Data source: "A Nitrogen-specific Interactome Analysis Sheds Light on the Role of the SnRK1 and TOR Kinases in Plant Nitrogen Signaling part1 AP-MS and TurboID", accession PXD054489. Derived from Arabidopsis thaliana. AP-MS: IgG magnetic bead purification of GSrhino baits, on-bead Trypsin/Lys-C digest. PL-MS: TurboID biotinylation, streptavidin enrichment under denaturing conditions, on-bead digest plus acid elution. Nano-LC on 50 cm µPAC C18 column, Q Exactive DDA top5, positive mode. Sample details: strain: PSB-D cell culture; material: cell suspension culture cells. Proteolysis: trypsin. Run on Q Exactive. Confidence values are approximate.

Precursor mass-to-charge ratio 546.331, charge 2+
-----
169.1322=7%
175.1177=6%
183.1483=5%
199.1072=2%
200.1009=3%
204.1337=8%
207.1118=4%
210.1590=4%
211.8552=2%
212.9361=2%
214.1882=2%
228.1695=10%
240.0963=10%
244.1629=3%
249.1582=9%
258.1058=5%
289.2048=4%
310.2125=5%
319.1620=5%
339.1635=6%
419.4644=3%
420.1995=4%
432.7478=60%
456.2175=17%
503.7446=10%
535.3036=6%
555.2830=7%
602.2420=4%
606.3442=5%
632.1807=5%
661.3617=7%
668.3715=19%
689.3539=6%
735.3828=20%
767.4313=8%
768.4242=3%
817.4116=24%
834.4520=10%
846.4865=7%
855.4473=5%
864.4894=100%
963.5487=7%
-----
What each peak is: y8 at 864.4894 | y8^2 at 432.7478 | y6 at 668.3715 | y4 at 456.2175 | b2 at 228.1695 | y7 at 767.4313 | y2 at 204.1337 | int(PVLVHN[+0.9840]) at 661.3617 | y5 at 555.2830 | y9 at 963.5487 | y3 at 319.1620 | b6-NH3^2 at 310.2125 | b2-H2O at 210.1590
Ranked matches:
#1 KVPVLVHN[+0.9840]GK | confident, 98%
PTMs: deamidation on N8
Elemental formula: C50H86N14O13
Cleavages seen: 8 of 9
Precursor neutral mass: 1090.647 Da
Order not fixed by the main ion series: G9-K10